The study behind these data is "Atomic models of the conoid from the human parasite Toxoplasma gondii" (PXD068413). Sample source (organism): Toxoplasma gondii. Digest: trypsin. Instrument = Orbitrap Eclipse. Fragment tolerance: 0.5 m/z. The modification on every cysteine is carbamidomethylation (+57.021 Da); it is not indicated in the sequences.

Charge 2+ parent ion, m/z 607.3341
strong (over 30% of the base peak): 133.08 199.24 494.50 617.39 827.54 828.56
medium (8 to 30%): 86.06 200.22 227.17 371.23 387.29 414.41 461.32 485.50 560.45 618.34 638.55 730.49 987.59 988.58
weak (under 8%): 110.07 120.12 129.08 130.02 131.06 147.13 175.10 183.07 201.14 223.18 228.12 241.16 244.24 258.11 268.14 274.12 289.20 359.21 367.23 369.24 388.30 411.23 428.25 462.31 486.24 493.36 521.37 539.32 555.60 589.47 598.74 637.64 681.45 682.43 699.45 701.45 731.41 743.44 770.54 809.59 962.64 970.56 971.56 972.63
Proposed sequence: LLCPLGVGDAAK
Estimated confidence: confident, 99%
Modified residues: only the fixed ones; Bond coverage: 8 of 11; Source protein: NADPH--hemoprotein reductase (TGME49_219630, S8G8K4); Residues: 221-232; Taxon: Toxoplasma gondii
Fragment assignments:
147.13 → y1
289.20 → y3
461.32 → y5
560.45 → y6
617.39 → y7
730.49 → y8
827.54 → y9
414.41 → y9(2+)
987.59 → y10
494.50 → y10(2+)
227.17 → b2
387.29 → b3
129.08 → y1-H2O
809.59 → y9-H2O
970.56 → y10-NH3
485.50 → y10-H2O(2+)
369.24 → b3-H2O
199.24 → a2
359.21 → a3
388.30 → b3 M+1
462.31 → y5 M+1
618.34 → y7 M+1
731.41 → y8 M+1
828.56 → y9 M+1
988.58 → y10 M+1